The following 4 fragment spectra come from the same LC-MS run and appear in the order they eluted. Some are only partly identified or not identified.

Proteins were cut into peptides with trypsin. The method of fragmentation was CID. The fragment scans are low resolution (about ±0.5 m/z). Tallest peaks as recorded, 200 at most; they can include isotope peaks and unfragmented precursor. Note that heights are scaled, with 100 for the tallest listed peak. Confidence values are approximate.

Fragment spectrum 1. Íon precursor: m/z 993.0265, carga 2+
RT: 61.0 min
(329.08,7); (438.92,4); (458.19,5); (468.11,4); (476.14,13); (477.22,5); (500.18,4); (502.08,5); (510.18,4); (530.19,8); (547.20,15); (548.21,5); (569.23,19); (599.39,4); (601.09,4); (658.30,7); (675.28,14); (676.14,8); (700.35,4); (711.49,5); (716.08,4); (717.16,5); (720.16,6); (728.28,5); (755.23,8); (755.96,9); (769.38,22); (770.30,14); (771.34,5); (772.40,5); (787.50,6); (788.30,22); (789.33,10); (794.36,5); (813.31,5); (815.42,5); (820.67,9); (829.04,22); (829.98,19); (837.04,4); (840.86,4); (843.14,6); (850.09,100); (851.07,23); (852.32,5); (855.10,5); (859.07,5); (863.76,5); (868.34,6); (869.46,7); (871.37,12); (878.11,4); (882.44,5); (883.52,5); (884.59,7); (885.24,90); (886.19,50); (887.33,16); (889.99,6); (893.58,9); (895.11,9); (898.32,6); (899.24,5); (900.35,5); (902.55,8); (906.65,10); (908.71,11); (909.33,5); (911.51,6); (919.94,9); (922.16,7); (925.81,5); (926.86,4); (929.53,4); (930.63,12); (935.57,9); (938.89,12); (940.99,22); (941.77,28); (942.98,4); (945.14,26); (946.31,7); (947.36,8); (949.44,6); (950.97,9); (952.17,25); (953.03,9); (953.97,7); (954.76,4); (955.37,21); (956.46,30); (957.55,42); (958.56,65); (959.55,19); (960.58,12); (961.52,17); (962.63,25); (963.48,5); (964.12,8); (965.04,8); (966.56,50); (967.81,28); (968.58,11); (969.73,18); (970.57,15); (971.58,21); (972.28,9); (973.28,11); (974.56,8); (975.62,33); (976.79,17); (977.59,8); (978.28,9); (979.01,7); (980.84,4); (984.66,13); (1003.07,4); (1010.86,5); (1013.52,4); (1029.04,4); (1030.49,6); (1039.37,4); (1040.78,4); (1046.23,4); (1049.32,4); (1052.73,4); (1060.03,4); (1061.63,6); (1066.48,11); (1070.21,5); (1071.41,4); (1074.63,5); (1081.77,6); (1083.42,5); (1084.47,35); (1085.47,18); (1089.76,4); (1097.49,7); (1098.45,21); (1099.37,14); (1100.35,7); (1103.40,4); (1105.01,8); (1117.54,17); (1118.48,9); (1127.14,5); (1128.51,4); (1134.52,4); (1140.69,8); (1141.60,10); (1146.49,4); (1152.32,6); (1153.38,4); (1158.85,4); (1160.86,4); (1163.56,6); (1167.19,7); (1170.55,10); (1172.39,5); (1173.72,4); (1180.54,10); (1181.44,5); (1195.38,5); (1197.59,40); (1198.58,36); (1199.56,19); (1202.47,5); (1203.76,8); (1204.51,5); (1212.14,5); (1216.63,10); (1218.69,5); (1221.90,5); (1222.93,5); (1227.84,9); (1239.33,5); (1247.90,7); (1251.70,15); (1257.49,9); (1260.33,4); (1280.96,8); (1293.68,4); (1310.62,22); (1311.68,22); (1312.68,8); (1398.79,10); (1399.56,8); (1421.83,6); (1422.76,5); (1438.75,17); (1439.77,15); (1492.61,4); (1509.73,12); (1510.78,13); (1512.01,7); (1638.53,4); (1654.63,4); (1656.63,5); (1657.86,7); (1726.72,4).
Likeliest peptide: [+57.0215]-SALFAQINQGESITHALK
Conf.: 0.65
What each peak is: 329.08 b3+, 458.19 b4-H2O+, 476.14 b4+, 477.22 b4+ M+1, 547.20 b5+, 548.21 b5+ M+1, 569.23 y5+, 658.30 b6-NH3+, 675.28 b6+, 676.14 b6+ M+1, 769.38 y7+, 788.30 b7+, 789.33 b7+ M+1, 829.04 y15++, 885.24 y16++ or b8-NH3+, 955.37 y9+, 1013.52 b9-NH3+, 1030.49 b9+, 1066.48 y10-NH3+, 1083.42 y10+, 1180.54 y11-NH3+, 1181.44 y11-NH3+ M+1, 1197.59 y11+, 1198.58 y11+ M+1, 1216.63 b11+, 1310.62 y12+, 1311.68 y12+ M+1, 1438.75 y13+, 1439.77 y13+ M+1, 1509.73 y14+, 1510.78 y14+ M+1

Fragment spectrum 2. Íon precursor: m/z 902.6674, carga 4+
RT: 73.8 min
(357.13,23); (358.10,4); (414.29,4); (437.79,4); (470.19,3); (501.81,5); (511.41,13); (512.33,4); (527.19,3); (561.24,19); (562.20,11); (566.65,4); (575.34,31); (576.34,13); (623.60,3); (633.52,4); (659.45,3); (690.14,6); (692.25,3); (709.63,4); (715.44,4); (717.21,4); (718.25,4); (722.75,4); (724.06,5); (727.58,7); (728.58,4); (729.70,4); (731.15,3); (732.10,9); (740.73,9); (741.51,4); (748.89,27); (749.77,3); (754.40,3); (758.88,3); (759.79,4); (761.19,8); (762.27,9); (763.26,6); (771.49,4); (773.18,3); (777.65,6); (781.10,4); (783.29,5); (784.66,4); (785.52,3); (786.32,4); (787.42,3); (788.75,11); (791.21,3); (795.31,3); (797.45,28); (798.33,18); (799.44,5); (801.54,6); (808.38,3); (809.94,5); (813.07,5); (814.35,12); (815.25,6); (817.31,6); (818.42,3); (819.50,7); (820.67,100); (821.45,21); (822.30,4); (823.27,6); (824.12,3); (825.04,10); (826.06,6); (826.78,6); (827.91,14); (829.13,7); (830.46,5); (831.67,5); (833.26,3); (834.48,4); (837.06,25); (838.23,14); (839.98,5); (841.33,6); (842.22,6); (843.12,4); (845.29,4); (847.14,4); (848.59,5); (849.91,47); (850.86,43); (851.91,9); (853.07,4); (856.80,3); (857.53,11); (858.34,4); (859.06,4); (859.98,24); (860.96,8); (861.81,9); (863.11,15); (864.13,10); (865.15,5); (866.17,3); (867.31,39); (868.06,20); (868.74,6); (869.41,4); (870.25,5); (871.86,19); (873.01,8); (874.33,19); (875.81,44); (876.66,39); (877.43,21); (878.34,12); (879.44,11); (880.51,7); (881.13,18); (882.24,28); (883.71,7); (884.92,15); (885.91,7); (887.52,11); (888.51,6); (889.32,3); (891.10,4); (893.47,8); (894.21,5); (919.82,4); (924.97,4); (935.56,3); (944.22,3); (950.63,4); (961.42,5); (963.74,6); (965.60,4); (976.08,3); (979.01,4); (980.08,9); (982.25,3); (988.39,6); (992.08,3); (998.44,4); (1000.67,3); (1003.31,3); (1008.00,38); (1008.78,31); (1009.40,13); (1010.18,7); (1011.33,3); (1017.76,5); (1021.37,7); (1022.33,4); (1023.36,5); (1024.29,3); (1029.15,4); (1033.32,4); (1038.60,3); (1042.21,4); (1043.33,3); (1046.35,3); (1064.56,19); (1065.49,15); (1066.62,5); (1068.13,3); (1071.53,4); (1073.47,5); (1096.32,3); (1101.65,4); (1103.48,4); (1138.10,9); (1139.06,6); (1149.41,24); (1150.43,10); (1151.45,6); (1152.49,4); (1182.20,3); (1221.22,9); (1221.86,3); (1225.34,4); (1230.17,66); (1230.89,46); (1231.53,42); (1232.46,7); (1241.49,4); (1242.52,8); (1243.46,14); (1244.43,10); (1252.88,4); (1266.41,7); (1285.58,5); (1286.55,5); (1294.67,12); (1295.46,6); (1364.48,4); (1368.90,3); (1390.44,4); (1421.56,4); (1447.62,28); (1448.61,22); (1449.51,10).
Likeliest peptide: FRC[+57.0215]PEALFQPSFLGM[+15.9949]ESC[+57.0215]GIH[+57.0215]ETTFNSIMK
Conf.: 0.15
Next best: FRC[+57.0215]PEALFQPSFLGM[+15.9949]ESC[+57.0215]GIHETTFNSIM[+57.0215]K (0.10); FRC[+57.0215]PEALFQPSFLGM[+15.9949]ESC[+57.0215]GIHE[+57.0215]TTFNSIMK (0.05)
Same sequence; the site is what is uncertain.
What each peak is under the best match: 511.41 b8++, 561.24 b4+, 575.34 b9++, 797.45 b13++, 820.67 y21+++, 874.33 b7+, 1064.56 y18++, 1138.10 y19++, 1149.41 b9+, 1150.43 b9+ M+1, 1230.17 y21++

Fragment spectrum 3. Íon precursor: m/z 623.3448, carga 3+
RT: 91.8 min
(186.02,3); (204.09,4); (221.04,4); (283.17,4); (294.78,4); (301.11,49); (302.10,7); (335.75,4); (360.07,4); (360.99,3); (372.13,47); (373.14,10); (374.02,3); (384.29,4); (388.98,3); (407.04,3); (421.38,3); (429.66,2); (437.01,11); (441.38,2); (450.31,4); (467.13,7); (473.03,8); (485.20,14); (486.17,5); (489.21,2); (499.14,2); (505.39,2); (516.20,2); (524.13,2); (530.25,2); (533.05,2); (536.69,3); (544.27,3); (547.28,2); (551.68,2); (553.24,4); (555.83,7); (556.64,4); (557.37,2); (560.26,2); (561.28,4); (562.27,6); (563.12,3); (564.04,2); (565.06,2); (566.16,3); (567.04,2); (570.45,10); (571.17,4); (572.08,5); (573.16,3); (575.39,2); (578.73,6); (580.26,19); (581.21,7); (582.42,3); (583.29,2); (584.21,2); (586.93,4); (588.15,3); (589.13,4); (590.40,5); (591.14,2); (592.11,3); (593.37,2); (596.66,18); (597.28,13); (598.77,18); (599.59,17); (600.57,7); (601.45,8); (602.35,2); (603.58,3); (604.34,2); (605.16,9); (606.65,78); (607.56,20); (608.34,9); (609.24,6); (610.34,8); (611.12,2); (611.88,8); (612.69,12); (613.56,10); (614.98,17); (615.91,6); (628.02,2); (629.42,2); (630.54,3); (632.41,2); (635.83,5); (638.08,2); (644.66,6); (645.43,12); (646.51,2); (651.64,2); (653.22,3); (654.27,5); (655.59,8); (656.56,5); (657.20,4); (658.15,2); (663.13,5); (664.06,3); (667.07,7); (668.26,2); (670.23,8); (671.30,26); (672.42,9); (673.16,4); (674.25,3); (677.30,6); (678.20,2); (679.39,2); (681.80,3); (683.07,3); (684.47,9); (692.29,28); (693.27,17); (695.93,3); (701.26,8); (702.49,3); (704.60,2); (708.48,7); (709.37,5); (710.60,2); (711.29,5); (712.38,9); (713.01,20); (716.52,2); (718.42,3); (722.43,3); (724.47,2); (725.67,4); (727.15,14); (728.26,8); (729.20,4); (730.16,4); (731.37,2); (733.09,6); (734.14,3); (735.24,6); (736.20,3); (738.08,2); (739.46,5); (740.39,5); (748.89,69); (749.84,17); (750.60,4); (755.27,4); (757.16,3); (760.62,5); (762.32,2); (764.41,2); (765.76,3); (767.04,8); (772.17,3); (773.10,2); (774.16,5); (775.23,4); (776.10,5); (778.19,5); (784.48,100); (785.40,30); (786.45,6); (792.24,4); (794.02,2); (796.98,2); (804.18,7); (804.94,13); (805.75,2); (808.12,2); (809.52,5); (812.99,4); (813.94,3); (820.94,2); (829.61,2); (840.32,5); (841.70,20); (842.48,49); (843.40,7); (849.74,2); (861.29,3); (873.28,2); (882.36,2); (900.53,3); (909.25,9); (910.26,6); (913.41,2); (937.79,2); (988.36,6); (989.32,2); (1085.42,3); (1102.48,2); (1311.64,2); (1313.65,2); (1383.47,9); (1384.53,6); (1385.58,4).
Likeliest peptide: not identified

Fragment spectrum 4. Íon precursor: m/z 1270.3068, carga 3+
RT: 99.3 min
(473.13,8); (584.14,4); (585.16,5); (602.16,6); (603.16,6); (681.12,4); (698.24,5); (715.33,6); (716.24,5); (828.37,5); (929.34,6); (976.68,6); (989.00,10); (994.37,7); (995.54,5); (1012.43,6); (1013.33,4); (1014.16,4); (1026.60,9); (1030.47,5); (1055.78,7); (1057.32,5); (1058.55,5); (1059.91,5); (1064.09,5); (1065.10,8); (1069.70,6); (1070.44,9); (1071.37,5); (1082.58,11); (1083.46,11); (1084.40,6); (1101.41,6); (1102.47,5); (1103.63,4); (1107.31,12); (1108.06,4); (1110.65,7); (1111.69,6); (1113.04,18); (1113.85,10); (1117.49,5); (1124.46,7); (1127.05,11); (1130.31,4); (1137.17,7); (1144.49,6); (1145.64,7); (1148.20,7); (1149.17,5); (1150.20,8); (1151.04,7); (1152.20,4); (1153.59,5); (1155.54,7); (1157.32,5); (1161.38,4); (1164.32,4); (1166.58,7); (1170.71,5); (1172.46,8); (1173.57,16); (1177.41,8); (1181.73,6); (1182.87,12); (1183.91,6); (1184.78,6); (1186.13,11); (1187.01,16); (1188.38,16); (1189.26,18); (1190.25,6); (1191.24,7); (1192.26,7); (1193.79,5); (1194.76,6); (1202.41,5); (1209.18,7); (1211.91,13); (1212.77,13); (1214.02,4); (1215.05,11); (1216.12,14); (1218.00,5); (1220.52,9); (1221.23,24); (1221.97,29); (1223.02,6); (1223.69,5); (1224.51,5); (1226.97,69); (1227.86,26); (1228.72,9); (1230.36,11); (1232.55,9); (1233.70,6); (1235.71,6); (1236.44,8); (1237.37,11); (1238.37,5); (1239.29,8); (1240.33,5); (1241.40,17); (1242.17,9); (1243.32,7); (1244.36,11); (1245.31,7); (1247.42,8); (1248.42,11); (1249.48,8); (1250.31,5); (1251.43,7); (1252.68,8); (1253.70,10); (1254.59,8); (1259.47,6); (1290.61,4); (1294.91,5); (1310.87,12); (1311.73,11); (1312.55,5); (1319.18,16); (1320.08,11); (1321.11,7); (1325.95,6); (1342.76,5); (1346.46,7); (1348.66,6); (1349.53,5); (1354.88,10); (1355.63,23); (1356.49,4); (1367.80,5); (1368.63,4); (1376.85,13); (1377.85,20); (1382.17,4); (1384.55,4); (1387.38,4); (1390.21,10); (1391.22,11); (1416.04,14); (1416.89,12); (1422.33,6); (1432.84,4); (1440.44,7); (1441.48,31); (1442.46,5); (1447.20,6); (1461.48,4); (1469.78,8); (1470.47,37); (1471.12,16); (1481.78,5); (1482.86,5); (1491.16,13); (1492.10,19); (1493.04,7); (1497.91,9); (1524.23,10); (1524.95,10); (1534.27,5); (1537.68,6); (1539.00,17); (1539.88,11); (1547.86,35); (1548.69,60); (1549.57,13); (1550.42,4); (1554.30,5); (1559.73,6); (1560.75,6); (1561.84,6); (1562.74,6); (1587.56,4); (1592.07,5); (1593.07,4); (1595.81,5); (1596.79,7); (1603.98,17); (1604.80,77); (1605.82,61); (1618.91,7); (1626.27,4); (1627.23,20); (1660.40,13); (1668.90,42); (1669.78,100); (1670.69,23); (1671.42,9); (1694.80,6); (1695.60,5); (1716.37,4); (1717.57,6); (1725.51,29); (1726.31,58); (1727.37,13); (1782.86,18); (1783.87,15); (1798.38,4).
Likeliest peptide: TIDDLEETLASAKEENVEIH[+57.0215]QTLDQTLLELNNL
Conf.: 0.20
Next best: TIDDLEETLASAKEENVE[+57.0215]IHQTLDQTLLELNNL (0.05); TIDDLEETLASAK[+57.0215]EENVEIHQTLDQTLLELNNL (0.05)
Same sequence; the site is what is uncertain.
What each peak is under the best match: 715.33 y6+, 1030.47 b9+, 1082.58 y18++, 1083.46 b10-H2O+, 1084.40 b10-H2O+ M+1, 1113.04 b29+++, 1188.38 b11+, 1211.91 y20++ or b21++, 1226.97 b32+++, 1253.70 b22-H2O++, 1319.18 b23++, 1354.88 y23++, 1376.85 b24++, 1390.21 y24++, 1491.16 b26++, 1539.00 b27-H2O++, 1547.86 b27++, 1668.90 b29++, 1725.51 b30++, 1782.86 b31++